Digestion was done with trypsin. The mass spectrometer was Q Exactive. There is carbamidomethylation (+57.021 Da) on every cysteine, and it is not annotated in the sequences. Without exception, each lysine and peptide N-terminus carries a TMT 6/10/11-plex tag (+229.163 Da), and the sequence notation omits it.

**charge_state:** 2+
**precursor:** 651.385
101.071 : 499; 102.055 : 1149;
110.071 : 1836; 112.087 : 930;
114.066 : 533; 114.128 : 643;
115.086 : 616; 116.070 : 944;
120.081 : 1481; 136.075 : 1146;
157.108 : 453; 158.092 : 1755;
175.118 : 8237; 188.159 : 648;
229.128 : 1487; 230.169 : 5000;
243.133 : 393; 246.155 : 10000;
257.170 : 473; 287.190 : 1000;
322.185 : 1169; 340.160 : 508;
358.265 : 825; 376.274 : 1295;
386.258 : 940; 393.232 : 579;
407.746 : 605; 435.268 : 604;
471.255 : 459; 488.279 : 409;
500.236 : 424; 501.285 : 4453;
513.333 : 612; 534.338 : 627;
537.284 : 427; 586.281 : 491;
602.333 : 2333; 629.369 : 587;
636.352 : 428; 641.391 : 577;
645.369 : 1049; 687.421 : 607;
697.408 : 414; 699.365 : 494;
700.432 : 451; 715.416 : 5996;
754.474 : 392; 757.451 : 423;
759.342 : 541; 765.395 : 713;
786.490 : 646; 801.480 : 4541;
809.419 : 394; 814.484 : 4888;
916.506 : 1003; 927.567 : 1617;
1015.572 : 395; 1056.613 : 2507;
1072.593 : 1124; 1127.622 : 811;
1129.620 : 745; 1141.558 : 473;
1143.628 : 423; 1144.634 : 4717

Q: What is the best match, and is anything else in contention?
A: GVDTLVLEAR [firm, 99%]

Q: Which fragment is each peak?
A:
mz,ion
246.155,y2
175.118,y1
715.416,b5
230.169,cleaved tag
814.484,b6
801.480,y7
501.285,b3
1056.613,b8
602.333,b4
158.092,y1-NH3
927.567,b7
229.128,y2-NH3
102.055,immonium E
916.506,y8
287.190,b1
386.258,b2
112.087,immonium R-NH3
358.265,a2
786.490,a6
687.421,a5
471.255,y4-NH3
157.108,y1-H2O
700.432,y6
697.408,b5-H2O
488.279,y4
1015.572,y9
243.133,int. LE

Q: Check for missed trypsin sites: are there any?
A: It has none.

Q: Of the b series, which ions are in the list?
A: b1, b2, b3, b4, b5, b6, b7 and b8.